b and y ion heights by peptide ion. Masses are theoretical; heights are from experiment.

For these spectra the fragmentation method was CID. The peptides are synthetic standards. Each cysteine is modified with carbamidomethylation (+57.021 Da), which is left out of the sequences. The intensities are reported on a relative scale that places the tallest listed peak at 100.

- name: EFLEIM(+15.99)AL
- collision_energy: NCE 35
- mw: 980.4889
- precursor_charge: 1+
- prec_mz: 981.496
- 350.174[11] y3
- 390.202[10] b3
- 463.258[15] y4
- 519.245[12] b4
- 592.301[6] y5
- 632.329[19] b5
- 705.385[11] y6
- 779.364[37] b6
- 850.401[100] b7
- 852.454[2] y7
END

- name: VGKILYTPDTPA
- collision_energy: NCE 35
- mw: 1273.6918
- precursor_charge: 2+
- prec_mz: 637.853
- 187.108[11] y2
- 285.192[4] b3
- 288.155[9] y3
- 398.276[8] b4
- 494.279[1] b9^2+
- 500.235[78] y5
- 511.360[37] b5
- 544.803[4] b10^2+
- 559.808[3] y10^2+
- 588.319[2] y11^2+
- 593.329[3] b11^2+
- 601.283[79] y6
- 674.424[96] b6
- 764.346[31] y7
- 775.471[100] b7
- 872.524[2] b8
- 877.430[8] y8
- 987.551[16] b9
- 990.514[8] y9
- 1088.599[71] b10
END

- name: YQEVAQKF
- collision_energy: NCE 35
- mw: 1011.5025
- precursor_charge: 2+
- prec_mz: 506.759
- 166.086[19] y1
- 247.142[7] y4^2+
- 292.129[56] b2
- 294.181[43] y2
- 296.676[5] y5^2+
- 361.198[17] y6^2+
- 421.172[16] b3
- 422.240[18] y3
- 424.219[49] b7^2+
- 425.227[9] y7^2+
- 493.277[27] y4
- 520.240[11] b4
- 591.277[13] b5
- 592.345[24] y5
- 719.336[24] b6
- 721.388[100] y6
- 847.431[21] b7
- 849.446[2] y7
END

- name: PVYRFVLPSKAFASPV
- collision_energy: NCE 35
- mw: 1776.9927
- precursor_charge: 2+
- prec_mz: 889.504
- 302.171[2] y3
- 486.787[3] b8^2+
- 516.293[4] b4
- 520.277[1] y5
- 591.314[1] y6
- 629.869[4] b11^2+
- 663.361[4] b5
- 703.403[7] b12^2+
- 719.409[2] y7
- 738.922[8] b13^2+
- 762.430[31] b6
- 782.438[25] b14^2+
- 791.443[4] y14^2+
- 806.441[2] y8
- 830.964[11] b15^2+
- 840.977[3] y15^2+
- 875.514[100] b7
- 903.493[17] y9
- 972.567[5] b8
- 1016.578[6] y10
- 1059.599[7] b9
- 1187.693[14] b10
- 1258.731[10] b11
- 1262.714[1] y12
- 1405.799[2] b12
- 1476.836[7] b13
- 1563.868[6] b14
END

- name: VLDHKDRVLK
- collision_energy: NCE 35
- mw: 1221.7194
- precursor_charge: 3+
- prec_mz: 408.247
- 147.113[3] y1
- 213.160[8] b2
- 258.187[5] y4^2+
- 328.187[8] b3
- 379.748[3] y6^2+
- 448.277[31] y7^2+
- 505.791[100] y8^2+
- 538.814[18] b9^2+
- 562.333[41] y9^2+
END

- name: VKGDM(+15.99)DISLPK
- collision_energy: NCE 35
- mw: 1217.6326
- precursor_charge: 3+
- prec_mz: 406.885
- 143.100[1] b3^2+
- 147.113[3] y1
- 200.613[2] b4^2+
- 222.644[1] y4^2+
- 228.171[11] b2
- 244.166[9] y2
- 274.131[5] b5^2+
- 279.186[4] y5^2+
- 285.192[8] b3
- 331.644[30] b6^2+
- 336.700[3] y6^2+
- 357.250[13] y3
- 388.186[43] b7^2+
- 400.219[44] b4
- 431.702[6] b8^2+
- 444.282[100] y4
- 467.731[1] y8^2+
- 488.244[10] b9^2+
- 496.242[11] y9^2+
- 536.771[3] b10^2+
- 547.254[3] b5
- 557.366[7] y5
- 560.289[15] y10^2+
- 662.281[21] b6
- 672.393[4] y6
- 775.365[2] b7
END

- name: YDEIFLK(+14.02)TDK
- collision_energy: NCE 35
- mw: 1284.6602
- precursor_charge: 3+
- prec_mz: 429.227
- 147.113[4] y1
- 253.153[3] y4^2+
- 262.140[4] y2
- 279.098[24] b2
- 309.695[3] y5^2+
- 363.187[6] y3
- 383.229[17] y6^2+
- 408.140[7] b3
- 439.771[19] y7^2+
- 504.292[100] y8^2+
- 505.298[50] y4
- 521.224[4] b4
- 561.806[96] y9^2+
- 570.285[5] b9^2+
- 618.382[1] y5
- 668.293[1] b5
- 765.451[3] y6
END

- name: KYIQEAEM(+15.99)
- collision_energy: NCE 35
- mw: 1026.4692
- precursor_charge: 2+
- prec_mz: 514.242
- 166.053[33] y1
- 292.166[12] b2
- 295.096[30] y2
- 366.133[40] y3
- 367.198[6] b6^2+
- 405.250[59] b3
- 431.719[3] b7^2+
- 495.176[57] y4
- 533.308[42] b4
- 623.234[61] y5
- 662.351[46] b5
- 733.388[54] b6
- 736.318[14] y6
- 862.430[100] b7
- 899.382[2] y7
END